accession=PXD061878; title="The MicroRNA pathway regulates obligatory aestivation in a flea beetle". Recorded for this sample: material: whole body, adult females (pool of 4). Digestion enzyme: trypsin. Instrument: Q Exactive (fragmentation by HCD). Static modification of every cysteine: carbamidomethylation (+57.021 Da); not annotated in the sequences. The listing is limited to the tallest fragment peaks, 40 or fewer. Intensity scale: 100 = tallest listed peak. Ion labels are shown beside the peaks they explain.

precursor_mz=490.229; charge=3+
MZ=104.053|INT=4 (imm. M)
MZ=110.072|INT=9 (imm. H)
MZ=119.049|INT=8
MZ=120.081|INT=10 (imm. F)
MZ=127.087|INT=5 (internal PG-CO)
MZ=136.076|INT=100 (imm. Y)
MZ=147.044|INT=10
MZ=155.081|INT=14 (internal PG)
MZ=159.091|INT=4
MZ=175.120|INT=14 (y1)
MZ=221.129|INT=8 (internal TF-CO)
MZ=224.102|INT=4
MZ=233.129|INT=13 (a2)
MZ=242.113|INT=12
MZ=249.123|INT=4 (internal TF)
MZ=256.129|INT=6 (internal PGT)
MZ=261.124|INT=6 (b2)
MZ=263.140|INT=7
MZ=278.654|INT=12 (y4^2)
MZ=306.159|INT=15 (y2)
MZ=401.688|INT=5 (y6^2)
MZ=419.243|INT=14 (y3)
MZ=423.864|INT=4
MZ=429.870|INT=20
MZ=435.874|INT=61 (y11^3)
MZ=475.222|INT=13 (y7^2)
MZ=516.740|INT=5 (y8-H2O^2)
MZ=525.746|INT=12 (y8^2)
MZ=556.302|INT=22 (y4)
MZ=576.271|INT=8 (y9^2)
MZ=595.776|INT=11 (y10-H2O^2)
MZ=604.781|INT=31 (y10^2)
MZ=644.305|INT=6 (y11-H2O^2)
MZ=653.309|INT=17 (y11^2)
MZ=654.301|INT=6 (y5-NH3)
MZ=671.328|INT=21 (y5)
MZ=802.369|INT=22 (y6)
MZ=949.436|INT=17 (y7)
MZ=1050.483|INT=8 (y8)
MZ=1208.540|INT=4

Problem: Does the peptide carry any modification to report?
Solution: Modifications to report: none.

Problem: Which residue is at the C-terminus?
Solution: Arginine (R).

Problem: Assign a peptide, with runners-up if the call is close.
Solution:
#1 YPGTTFMDHIMR | confident